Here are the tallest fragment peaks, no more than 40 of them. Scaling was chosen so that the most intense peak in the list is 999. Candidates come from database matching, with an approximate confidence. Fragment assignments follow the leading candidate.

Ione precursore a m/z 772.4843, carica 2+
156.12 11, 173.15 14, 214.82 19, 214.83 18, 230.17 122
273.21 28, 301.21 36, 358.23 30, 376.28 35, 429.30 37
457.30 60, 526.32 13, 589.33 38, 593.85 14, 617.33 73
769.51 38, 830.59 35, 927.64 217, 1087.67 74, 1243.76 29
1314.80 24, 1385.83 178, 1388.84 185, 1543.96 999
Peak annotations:
- cleaved tag, 230.17
- a1, 273.21
- b1, 301.21
- b2, 358.23
- y1, 376.28
- a3, 429.30
- b3, 457.30
- a4, 589.33
- b4, 617.33
- y3, 830.59
- y4, 927.64
- y5, 1087.67
- y7, 1243.76
- prec, 1543.96
Interpretation: (+229.16)-AGVC(+57.02)PPK(+229.16)K(+229.16)
Estimated confidence: very strong, 99%
Modified residues: a TMT 6/10/11-plex tag on the N-terminus, carbamidomethylation on C4, a TMT 6/10/11-plex tag on K7 and a TMT 6/10/11-plex tag on K8 | Chemical formula: C61[13C]12H125N14[15N]3O16S | Calculated monoisotopic mass: 1542.9525 Da | Mass error: +1.0 ppm | Matched intensity: 78% | Bonds covered: 6 of 7 | Taxon: Homo sapiens | Neutral mass: 1542.954 Da

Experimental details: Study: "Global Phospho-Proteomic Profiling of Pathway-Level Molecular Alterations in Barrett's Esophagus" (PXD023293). Source species: Homo sapiens. Digestion enzyme: trypsin. Instrument of acquisition: Q Exactive HF-X. Charge deconvolution was applied to those fragments whose charge was readable.